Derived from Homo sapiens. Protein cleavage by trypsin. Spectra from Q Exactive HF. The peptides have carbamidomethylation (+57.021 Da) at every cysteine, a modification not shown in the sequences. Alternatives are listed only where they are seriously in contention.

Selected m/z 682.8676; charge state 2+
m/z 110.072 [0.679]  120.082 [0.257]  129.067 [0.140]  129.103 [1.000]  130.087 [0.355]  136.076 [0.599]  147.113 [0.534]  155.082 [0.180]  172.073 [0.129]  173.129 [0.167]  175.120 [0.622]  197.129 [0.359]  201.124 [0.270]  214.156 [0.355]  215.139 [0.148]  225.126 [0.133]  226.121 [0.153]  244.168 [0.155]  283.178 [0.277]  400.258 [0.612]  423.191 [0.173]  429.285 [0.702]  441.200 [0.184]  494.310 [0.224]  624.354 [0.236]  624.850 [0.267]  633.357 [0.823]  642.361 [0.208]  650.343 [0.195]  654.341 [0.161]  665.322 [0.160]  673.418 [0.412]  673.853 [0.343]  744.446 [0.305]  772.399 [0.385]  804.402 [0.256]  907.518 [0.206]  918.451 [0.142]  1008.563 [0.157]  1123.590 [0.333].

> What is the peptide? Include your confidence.
QLDTYAPFPGKK
Probability correct: 99%
Not ruled out: none in contention

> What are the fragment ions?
[(120.082, "Imm-F"), (129.103, "y1-H2O"), (130.087, "y1-NH3"), (136.076, "Imm-Y"), (147.113, "y1"), (214.156, "a2"), (225.126, "b2-NH3"), (283.178, "internal-PGK"), (429.285, "y4"), (441.200, "b4-NH3"), (673.418, "y6"), (673.853, "prec-H2O++"), (744.446, "y7"), (907.518, "y8"), (918.451, "b8-H2O"), (1008.563, "y9"), (1123.590, "y10")]